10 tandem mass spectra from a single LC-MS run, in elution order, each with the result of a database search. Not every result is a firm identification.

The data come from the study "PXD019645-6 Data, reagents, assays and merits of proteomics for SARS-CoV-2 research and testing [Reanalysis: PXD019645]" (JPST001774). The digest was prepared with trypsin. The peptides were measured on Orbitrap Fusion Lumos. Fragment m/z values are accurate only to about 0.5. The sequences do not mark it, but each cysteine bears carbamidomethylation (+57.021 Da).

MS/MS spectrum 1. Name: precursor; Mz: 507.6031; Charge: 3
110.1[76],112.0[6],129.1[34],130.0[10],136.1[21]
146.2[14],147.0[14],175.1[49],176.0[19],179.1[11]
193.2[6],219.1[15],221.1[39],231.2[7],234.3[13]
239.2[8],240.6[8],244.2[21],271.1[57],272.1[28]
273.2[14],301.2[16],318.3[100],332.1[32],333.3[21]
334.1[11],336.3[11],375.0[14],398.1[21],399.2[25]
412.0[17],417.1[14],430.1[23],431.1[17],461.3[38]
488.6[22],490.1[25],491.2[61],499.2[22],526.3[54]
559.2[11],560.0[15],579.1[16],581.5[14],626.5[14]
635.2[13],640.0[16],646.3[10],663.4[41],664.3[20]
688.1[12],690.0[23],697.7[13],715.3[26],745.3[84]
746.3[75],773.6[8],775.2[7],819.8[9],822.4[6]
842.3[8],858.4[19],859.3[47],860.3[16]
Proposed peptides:
  RIQQHLGEEASPR	confident, 99%
PTMs: none
Intensity explained: 35%
What each peak is:
- y1, 175.1
- y2, 272.1
- y5, 559.2
- y7, 745.3
- y8, 858.4
- y11(2+), 626.5
- b3, 398.1
- b4, 526.3
- b5, 663.4
- b5(2+), 332.1
- b5-NH3, 646.3
- a1, 129.1
- b7(2+) or b11(3+), 417.1
- y4 or y8(2+), 430.1
- immonium H, 110.1
- b5+i, 664.3

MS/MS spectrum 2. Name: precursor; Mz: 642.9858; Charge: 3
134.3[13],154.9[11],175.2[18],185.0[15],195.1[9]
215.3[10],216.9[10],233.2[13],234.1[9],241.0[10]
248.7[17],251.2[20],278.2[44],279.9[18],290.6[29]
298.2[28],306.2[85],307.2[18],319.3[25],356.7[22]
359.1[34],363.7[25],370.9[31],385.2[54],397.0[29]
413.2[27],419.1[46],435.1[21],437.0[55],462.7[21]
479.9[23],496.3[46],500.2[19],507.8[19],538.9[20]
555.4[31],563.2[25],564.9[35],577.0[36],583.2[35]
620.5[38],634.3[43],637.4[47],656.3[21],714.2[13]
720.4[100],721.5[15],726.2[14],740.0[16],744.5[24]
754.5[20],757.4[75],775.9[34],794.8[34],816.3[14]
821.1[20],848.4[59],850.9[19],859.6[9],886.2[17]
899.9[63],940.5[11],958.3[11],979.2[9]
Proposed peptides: no confident match

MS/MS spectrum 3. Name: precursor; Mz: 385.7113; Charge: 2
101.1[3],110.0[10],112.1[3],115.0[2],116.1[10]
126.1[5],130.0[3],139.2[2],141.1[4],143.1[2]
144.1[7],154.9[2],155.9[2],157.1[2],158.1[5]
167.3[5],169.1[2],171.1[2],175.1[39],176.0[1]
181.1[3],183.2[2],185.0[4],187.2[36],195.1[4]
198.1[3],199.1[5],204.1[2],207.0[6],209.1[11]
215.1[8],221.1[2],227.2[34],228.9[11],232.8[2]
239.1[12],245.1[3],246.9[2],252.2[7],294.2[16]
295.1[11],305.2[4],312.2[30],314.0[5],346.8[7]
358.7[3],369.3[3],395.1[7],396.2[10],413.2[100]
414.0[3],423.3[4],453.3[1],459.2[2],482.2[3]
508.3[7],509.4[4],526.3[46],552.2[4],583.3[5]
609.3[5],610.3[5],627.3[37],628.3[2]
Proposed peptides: none found

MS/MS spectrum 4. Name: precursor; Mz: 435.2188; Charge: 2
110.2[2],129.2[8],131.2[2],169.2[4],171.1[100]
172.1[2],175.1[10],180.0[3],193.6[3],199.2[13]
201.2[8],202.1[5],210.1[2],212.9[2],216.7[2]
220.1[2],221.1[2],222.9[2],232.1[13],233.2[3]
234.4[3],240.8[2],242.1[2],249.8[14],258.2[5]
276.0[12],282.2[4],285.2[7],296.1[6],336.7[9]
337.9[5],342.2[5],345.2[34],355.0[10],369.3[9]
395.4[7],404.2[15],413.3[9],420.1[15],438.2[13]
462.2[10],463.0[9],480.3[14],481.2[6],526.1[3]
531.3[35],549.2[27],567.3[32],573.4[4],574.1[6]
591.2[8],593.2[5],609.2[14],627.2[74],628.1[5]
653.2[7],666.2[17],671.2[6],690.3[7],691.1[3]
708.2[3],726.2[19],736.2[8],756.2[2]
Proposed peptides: no confident match

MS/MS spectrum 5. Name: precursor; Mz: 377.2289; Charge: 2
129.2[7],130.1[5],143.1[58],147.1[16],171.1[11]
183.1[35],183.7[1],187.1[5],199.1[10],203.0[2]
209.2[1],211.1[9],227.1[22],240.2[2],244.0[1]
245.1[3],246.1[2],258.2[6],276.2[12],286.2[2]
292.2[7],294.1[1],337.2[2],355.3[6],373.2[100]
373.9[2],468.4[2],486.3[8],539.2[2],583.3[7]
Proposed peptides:
  AVPIPEK	leaning, 65%
  IGPPLEK	doubtful, 15%
What each peak is, assuming the first:
- y1, 147.1
- y2, 276.2
- y3, 373.2
- y4, 486.3
- y5, 583.3
- y5(2+), 292.2
- b2, 171.1
- y1-H2O, 129.2
- y2-H2O, 258.2
- y3-H2O, 355.3
- a2, 143.1
- a3, 240.2

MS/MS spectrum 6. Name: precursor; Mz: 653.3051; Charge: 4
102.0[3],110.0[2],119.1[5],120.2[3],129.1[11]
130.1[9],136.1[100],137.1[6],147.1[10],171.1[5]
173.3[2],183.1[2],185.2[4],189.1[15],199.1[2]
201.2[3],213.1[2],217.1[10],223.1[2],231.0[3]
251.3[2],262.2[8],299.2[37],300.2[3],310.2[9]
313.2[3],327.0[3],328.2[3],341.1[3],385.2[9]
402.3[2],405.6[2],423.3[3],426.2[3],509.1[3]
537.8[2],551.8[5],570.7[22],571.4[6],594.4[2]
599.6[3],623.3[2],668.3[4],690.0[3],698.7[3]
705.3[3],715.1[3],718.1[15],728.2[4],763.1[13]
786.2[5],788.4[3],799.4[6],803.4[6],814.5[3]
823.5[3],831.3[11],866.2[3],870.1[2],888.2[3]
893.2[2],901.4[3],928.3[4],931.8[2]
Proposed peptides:
  YYSEEAEVDLRDPGRDYELYK	confident, 98%
PTMs: none
Intensity explained: 48%
What each peak is:
- y1, 147.1
- y2, 310.2
- y3, 423.3
- y9(2+), 570.7
- y12(2+), 763.1
- y14(2+), 870.1
- b2, 327.0
- y1-H2O, 129.1
- a2, 299.2
- immonium Y, 136.1

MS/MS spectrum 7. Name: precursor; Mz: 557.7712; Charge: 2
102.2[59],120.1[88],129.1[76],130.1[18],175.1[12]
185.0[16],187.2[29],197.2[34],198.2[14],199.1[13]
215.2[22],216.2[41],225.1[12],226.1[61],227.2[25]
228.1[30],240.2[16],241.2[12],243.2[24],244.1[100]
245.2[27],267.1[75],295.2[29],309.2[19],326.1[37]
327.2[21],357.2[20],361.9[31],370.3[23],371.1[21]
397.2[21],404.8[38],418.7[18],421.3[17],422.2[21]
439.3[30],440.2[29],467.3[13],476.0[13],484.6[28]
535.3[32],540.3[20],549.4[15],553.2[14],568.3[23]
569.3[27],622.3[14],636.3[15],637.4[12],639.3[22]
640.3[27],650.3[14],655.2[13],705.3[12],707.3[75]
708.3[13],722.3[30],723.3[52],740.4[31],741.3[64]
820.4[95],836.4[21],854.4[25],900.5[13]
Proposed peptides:
  FFLGDLCSR	fairly confident, 95%
PTMs: only the fixed ones
Intensity explained: 21%
What each peak is:
- y1, 175.1
- y3, 422.2
- y4, 535.3
- y5, 650.3
- y5(2+), 326.1
- y6, 707.3
- y7, 820.4
- b2, 295.2
- a2, 267.1
- y6+i, 708.3

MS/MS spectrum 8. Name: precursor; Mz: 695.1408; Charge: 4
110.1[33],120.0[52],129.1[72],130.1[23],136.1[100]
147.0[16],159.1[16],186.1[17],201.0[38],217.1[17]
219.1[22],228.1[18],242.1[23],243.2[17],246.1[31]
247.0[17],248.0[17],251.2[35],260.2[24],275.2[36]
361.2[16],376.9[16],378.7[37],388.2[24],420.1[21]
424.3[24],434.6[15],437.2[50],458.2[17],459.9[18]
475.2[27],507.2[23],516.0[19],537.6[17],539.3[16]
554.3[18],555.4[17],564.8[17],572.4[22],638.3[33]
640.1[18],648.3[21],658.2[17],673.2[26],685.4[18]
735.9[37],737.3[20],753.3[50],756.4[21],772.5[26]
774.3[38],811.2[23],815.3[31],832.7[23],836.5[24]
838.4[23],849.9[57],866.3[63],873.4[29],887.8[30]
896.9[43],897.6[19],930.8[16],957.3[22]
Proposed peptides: unidentified

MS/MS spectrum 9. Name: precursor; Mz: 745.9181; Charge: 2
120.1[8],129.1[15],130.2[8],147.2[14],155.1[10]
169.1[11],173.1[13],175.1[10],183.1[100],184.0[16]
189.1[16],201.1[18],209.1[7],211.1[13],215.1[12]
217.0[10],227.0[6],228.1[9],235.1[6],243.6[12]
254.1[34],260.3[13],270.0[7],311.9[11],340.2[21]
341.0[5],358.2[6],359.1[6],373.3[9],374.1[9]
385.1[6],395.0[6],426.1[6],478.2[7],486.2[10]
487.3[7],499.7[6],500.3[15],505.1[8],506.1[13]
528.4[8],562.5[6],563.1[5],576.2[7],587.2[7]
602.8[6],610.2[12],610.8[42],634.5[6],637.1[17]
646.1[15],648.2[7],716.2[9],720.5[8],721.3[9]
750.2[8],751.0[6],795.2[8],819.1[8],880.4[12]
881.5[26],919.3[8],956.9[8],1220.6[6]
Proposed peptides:
  VTAPLECSFLLLK	confident, 99%
PTMs: only the fixed ones
Intensity explained: 42%
What each peak is:
- y1, 147.2
- y2, 260.3
- y3, 373.3
- y4, 486.2
- y6, 720.5
- y7, 880.4
- y10(2+), 610.8
- y11(2+), 646.1
- b2, 201.1
- y1-H2O, 129.1
- y11-H2O(2+), 637.1
- b2-H2O, 183.1
- b3-H2O, 254.1
- a2, 173.1
- immonium F, 120.1

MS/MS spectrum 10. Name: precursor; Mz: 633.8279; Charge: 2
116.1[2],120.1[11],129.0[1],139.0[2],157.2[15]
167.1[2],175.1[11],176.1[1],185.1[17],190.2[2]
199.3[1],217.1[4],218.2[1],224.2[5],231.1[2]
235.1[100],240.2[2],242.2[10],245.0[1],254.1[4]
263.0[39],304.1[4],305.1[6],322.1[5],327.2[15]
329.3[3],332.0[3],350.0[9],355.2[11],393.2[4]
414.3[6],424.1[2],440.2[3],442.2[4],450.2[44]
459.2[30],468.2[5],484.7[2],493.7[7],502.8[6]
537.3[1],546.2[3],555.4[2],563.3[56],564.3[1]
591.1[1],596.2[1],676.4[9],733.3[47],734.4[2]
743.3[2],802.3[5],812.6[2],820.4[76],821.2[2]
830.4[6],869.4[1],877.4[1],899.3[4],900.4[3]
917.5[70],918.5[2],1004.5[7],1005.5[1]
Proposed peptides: no reliable match